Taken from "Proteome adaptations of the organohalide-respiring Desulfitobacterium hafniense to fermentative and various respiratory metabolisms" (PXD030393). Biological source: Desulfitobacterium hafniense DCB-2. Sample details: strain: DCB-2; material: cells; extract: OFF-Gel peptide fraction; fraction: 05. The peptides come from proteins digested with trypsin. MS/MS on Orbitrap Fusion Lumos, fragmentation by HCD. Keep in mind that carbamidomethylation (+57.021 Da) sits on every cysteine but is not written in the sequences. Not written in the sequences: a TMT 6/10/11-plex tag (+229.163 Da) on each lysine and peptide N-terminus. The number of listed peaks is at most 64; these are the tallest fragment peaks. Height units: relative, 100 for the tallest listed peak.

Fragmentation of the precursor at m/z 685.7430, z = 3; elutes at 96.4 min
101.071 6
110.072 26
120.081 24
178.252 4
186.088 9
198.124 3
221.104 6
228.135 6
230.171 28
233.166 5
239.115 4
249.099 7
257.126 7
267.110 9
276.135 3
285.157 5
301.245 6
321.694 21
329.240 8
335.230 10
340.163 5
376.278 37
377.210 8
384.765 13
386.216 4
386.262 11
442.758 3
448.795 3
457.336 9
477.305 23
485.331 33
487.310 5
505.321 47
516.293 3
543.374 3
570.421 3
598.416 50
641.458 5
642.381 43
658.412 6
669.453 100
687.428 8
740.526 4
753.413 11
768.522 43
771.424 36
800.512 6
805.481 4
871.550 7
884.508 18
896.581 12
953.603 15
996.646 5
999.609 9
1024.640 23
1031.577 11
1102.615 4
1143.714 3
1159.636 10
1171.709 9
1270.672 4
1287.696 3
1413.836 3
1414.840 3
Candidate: VGVLAVQGAFIEHEK
How sure: very high
Mods: only the fixed ones | Formula: C89[13C]8H157N21[15N]2O25 | Theoretical neutral mass: 2054.1930 Da | Error: +6.9 ppm | Cleavages seen: 14 of 14 | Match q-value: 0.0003 | From protein: Pyridoxal 5'-phosphate synthase subunit PdxT (pdxT, B8FZR4) | Protein positions: 3-17 | Organism: Desulfitobacterium hafniense | Neutral mass: 2054.207 Da
Matched peaks: immonium Q (101.071) | immonium H (110.072) | immonium F (120.081) | internal-QG (186.088) | internal-VQ (228.135) | whole tag (230.171) | internal-EH-CO (239.115) | internal-EH-H2O (249.099) | internal-QGA (257.126) | internal-EH (267.110) | internal-GAF (276.135) | internal-VQG (285.157) | a1 (301.245) | y3^2+ (321.694) | b1 (329.240) | y1 (376.278) | y4-H2O^2+ (377.210) | y4^2+ (386.216) | b2 (386.262) | y5^2+ (442.758) | a3 (457.336) | b3 (485.331) | y2-H2O (487.310) | y2 (505.321) | y6^2+ (516.293) | a4 (570.421) | b4 (598.416) | a5 (641.458) | y3 (642.381) | b5 (669.453) | a6 (740.526) | y4-H2O (753.413) | b6 (768.522) | y4 (771.424) | y5 (884.508) | b7 (896.581) | b8 (953.603) | a9 (996.646) | b9 (1024.640) | y6 (1031.577) | y7 (1102.615) | a10 (1143.714) | y8 (1159.636) | b10 (1171.709) | y9-NH3 (1270.672) | y9 (1287.696) | b12 (1413.836) | b12 isotope (1414.840)